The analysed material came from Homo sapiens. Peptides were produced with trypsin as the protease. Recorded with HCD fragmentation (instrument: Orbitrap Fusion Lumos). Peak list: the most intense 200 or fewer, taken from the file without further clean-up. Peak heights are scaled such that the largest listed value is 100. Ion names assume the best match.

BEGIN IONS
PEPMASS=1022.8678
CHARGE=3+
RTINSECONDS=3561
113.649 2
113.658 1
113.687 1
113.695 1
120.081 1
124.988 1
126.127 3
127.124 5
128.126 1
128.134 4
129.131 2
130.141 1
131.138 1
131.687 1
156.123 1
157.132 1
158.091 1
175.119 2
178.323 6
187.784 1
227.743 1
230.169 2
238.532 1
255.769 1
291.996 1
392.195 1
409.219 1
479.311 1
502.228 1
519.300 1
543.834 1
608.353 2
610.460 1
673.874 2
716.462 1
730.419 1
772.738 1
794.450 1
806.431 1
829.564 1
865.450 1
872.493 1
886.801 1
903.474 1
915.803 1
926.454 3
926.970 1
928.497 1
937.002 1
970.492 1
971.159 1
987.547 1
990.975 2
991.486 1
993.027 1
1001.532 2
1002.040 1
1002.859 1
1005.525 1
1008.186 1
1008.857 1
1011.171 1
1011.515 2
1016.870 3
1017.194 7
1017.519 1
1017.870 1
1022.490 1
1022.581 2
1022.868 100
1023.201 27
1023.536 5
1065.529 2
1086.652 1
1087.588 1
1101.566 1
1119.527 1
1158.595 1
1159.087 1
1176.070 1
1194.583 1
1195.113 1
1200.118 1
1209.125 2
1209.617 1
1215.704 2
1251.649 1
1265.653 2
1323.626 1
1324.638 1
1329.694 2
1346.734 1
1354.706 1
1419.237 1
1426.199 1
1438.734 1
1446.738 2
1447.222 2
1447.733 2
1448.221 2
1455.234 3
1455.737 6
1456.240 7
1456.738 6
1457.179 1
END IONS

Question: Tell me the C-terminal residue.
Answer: R = arginine.

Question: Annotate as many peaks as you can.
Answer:
  120.081 imm F
  126.127 reporter
  127.124 reporter
  128.126 reporter
  128.134 reporter
  129.131 reporter
  130.141 reporter
  131.138 reporter
  158.091 y1-NH3
  175.119 y1
  230.169 tag ion
  392.195 y3-NH3
  409.219 y3
  479.311 b4++
  543.834 b5++
  608.353 b6++
  673.874 b7++
  716.462 b2
  730.419 b8++
  794.450 b9++
  829.564 b3
  865.450 y7
  872.493 b10++
  926.454 y15++
  928.497 b11-NH3++
  937.002 b11++
  990.975 y16++
  993.027 b12-NH3++
  1001.532 b12++
  1002.040 b12++ M+1
  1016.870 parent-H2O+++
  1017.194 parent-NH3+++
  1022.868 parent+++
  1023.201 parent+++ M+1
  1023.536 parent+++ M+2
  1065.529 y9
  1086.652 b5
  1101.566 b14++
  1119.527 y18++
  1158.595 b15++
  1159.087 b15++ M+1
  1176.070 y19++
  1194.583 y10
  1200.118 b16-H2O++
  1209.125 b16++
  1209.617 b16++ M+1
  1215.704 b6
  1265.653 b17++
  1323.626 y11
  1324.638 y11 M+1
  1329.694 b18++
  1346.734 b7
  1354.706 y20++
  1446.738 b20++

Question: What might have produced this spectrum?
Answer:
1. (tmt)-EK(tmt)LQEEMLQREEAENTLQSFR 99%

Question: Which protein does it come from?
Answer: Vimentin (VIM, P08670), residues 187 to 207.

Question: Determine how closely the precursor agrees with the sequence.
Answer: m/z calculated: 1022.8692. Resulting error: -1.4 ppm.

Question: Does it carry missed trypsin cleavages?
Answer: 2 (after K2 and R10).

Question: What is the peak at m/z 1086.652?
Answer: The peak at m/z 1086.652 is the ion b5, which here means the first 5 residues (EKLQE), charge 1+.